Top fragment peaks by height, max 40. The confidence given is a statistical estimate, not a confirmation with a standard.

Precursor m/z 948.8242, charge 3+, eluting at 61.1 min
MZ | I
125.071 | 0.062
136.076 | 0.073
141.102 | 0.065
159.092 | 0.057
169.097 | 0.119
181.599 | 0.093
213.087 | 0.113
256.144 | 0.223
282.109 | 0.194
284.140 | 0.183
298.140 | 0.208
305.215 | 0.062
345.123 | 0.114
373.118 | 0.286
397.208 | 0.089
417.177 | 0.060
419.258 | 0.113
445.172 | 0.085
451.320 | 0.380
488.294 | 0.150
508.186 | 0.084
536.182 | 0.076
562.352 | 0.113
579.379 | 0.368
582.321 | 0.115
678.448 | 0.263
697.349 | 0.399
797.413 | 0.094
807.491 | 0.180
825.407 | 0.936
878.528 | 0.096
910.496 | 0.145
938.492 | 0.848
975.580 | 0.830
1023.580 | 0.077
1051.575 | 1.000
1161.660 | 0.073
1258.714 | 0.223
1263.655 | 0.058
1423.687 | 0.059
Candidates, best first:
  (tmtpro)-NYDQILPDC(cam)YPWPAEVQK(tmtpro) 99%
Chemical formula: C118[13C]14H196N26[15N]4O37S
Monoisotopic mass: 2843.4449 Da
Intensity explained: 92%
Cleavages seen: 16 of 17
Protein match: NADP-dependent malic enzyme (Me1, P06801)
Organism: Mus musculus
Precursor neutral mass: 2843.451 Da
Peaks accounted for: b6 at 1051.575, b4 at 825.407, b5 at 938.492, y6 at 975.580, b3 at 697.349, y1 at 451.320, y2 at 579.379, int PDC(cam) at 373.118, y3 at 678.448, int PW-CO at 256.144, y8 at 1258.714, int PAE at 298.140, int PW at 284.140, y4 at 807.491, y6++ at 488.294, a5 at 910.496, int PA at 169.097, b2 at 582.321, int PD at 213.087, b1 at 419.258, y2-NH3 at 562.352, y5 at 878.528, a4 at 797.413, int PAEV at 397.208, a6 at 1023.580, int PDC(cam)Y at 536.182, Imm-Y at 136.076, y7 at 1161.660, int PA-CO at 141.102, cleaved tag at 305.215, b9 at 1423.687, b8 at 1263.655, Imm-W at 159.092

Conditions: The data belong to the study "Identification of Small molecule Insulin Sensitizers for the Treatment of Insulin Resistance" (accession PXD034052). The sample was taken from Mus musculus. Conditions of this sample: multiplex: pooled TMTpro-16plex channels of mixed experimental conditions. Cleavage enzyme: trypsin. MS instrument: Orbitrap Eclipse | fragmentation: HCD.